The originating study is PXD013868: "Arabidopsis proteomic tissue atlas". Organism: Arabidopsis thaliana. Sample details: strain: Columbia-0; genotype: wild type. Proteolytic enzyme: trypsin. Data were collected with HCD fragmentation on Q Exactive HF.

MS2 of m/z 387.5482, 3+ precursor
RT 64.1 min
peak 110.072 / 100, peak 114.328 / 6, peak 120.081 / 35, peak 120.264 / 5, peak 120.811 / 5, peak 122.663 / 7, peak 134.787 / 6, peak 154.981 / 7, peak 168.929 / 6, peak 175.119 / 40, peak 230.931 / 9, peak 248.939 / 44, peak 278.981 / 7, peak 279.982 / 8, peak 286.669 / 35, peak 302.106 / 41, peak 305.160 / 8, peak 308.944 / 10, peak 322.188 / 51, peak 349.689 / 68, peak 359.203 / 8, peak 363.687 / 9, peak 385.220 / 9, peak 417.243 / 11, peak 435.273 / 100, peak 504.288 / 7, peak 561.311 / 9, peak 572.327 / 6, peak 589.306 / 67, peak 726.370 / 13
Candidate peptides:
1) LRDFGHLFR: 0.99
Modifications: none | Calculated mass: 1159.6251 Da | Precursor mass error: -2.0 ppm | Share of listed intensity explained: 65% | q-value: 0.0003 | Measured neutral mass: 1159.623 Da
Ions assigned:
peak 110.072 / 100 = immonium H, peak 114.328 / 6 = unknown, peak 120.081 / 35 = immonium F, peak 120.264 / 5 = unknown, peak 120.811 / 5 = unknown, peak 122.663 / 7 = unknown, peak 134.787 / 6 = unknown, peak 154.981 / 7 = unknown, peak 168.929 / 6 = unknown, peak 175.119 / 40 = y1, peak 230.931 / 9 = unknown, peak 248.939 / 44 = unknown, peak 278.981 / 7 = unknown, peak 279.982 / 8 = unknown, peak 286.669 / 35 = y4(2+), peak 302.106 / 41 = unknown, peak 305.160 / 8 = y2-NH3, peak 308.944 / 10 = unknown, peak 322.188 / 51 = y2, peak 349.689 / 68 = unknown, peak 359.203 / 8 = unknown, peak 363.687 / 9 = b6(2+), peak 385.220 / 9 = b3, peak 417.243 / 11 = unknown, peak 435.273 / 100 = y3, peak 504.288 / 7 = unknown, peak 561.311 / 9 = a5, peak 572.327 / 6 = y4, peak 589.306 / 67 = b5, peak 726.370 / 13 = b6